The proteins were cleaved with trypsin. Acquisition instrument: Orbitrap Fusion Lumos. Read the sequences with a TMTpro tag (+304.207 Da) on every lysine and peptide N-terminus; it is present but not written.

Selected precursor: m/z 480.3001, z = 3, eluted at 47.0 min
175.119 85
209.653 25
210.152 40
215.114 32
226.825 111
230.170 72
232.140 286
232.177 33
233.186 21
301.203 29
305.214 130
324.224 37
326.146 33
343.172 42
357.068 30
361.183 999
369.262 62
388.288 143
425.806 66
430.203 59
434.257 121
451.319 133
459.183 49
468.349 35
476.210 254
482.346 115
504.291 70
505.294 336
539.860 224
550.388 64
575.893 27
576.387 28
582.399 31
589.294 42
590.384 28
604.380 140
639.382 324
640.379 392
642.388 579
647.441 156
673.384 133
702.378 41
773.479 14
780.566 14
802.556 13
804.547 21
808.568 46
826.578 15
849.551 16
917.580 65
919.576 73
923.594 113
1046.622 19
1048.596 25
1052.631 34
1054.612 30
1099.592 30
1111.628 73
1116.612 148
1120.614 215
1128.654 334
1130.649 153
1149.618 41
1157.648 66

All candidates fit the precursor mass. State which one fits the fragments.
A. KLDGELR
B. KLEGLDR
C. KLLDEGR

Answer: C
Count of matched b and y ions: 5 for A, 5 for B and 11 for C.

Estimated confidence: 99%
Interpreted peaks: y3 = 361.183 | y2 = 232.140 | y4 = 476.210 | b4 2+ = 539.860 | b5 2+ = 604.380 | intact tag = 305.214 | b3 2+ = 482.346 | y1 = 175.119 | b2 2+ = 425.806 | b1 2+ = 369.262 | y4-NH3 = 459.183 | y5 = 589.294 | y3-H2O = 343.172 | y6 = 702.378 | y2-NH3 = 215.114